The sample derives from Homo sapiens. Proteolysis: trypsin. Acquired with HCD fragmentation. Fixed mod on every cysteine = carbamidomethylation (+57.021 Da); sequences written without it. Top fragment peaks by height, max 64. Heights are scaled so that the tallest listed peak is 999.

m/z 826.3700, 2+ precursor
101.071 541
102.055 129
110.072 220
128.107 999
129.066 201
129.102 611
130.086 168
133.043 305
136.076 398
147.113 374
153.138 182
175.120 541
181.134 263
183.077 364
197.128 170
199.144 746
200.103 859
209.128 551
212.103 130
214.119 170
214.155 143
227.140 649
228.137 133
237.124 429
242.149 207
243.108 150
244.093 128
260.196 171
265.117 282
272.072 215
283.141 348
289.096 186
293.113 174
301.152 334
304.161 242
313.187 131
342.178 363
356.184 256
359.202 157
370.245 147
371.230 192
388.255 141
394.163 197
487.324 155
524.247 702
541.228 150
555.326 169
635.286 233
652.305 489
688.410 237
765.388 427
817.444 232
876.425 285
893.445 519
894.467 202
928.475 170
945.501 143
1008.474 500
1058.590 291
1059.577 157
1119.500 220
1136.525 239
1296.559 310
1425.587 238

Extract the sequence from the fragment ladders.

The precursor ion (m/z 826.3700, charge 2+) has a neutral mass of 1650.725 Da.

y-ion ladder, read starting at the C-terminus, from H2O plus a proton (19.018):
y1 175.120: +156.102 = R
y2 304.161: +129.041 = E
y4 524.247: +220.086 = a gap, perhaps G + Y
y5 652.305: +128.058 = Q
y6 765.388: +113.083 = L/I
y7 893.445: +128.057 = Q
y8 1008.474: +115.029 = D
y9 1136.525: +128.051 = Q
y10 1296.559: +160.034 = C(+57.02)
y11 1425.587: +129.028 = E
The gap from the last y ion to the whole peptide (MH+) is 226.15, which corresponds to unidentified residues

b ions in order from the N-terminus, measured from a proton (1.007):
b? 227.140: +226.133 = unidentified residues
b? 356.184: +129.044 = E

Reading, N- to C-terminus: {226.133}ECQDQLQ{220.086}ER (unresolved stretches are given as masses). I and L are not distinguished.

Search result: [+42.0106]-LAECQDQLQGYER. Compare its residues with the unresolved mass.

The gap of 226.133 is [+42.0106]-LA, calculated 226.132.
The gap of 220.086 is GY, calculated 220.085.
Total: 1650.731 Da calculated, 1650.725 Da from the precursor.

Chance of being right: 99%
Ions assigned: 101.071 (Imm-Q); 102.055 (Imm-E); 128.107 (a1); 133.043 (Imm-C(cam)); 136.076 (Imm-Y); 175.120 (y1); 199.144 (a2); 209.128 (b2-H2O); 214.155 (QL-CO internal); 227.140 (b2); 242.149 (QL internal); 244.093 (QD internal); 265.117 (YE-CO internal); 289.096 (CQ internal); 293.113 (YE internal); 304.161 (y2); 356.184 (b3); 524.247 (y4); 635.286 (y5-NH3); 652.305 (y5); 765.388 (y6); 876.425 (y7-NH3); 893.445 (y7); 1008.474 (y8); 1119.500 (y9-NH3); 1136.525 (y9); 1296.559 (y10); 1425.587 (y11)